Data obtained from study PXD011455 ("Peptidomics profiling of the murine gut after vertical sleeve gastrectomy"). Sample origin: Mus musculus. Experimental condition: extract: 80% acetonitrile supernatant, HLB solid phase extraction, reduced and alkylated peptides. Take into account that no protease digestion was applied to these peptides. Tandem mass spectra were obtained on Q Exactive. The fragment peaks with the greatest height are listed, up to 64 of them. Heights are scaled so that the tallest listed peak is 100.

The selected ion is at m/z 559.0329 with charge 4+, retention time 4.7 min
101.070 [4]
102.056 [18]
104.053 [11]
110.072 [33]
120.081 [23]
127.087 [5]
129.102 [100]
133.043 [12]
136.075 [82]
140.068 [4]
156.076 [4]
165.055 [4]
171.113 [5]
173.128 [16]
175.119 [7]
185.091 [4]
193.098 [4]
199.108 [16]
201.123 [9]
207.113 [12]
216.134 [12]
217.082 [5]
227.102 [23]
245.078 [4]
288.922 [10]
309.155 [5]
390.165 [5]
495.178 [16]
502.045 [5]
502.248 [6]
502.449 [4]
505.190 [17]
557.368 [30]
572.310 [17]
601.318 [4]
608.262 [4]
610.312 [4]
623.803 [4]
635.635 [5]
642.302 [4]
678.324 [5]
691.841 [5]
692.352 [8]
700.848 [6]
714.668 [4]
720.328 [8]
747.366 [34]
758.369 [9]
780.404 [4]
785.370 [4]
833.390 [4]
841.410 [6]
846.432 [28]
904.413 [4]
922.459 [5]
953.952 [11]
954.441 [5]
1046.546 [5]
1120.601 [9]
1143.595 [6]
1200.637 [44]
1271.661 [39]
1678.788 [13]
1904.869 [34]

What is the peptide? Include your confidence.
ISKPEYDEAGPSIVHRKC(cam)F
ID confidence: 99%

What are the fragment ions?
m/z 610.31: y(4)
m/z 747.37: y(5)
m/z 846.43: y(6)
m/z 1046.55: y(8)
m/z 1143.60: y(9)
m/z 572.31: y(9)++
m/z 1200.64: y(10)
m/z 1271.66: y(11)
m/z 700.85: y(12)++
m/z 758.37: y(13)++
m/z 1678.79: y(14)
m/z 904.41: y(15)++
m/z 1904.87: y(16)
m/z 635.64: y(16)+++
m/z 678.32: y(17)+++
m/z 201.12: b(2)
m/z 833.39: b(7)
m/z 691.84: y(12)-H2O++
m/z 692.35: y(12)-NH3++
m/z 173.13: a(2)
m/z 185.09: PS internal
m/z 199.11: PE-CO internal
m/z 216.13: SK internal
m/z 227.10: PE internal
m/z 390.17: PEY internal
m/z 505.19: PEYD internal
m/z 102.06: Imm-E
m/z 110.07: Imm-H
m/z 120.08: Imm-F
m/z 133.04: Imm-C(cam)
m/z 136.08: Imm-Y

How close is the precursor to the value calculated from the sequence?
Calculated m/z: 559.0322; error: +1.2 ppm.

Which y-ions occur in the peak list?
y4, y5, y6, y8, y9, y10, y11, y12, y13, y14, y15, y16 and y17.

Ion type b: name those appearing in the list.
b2 and b7.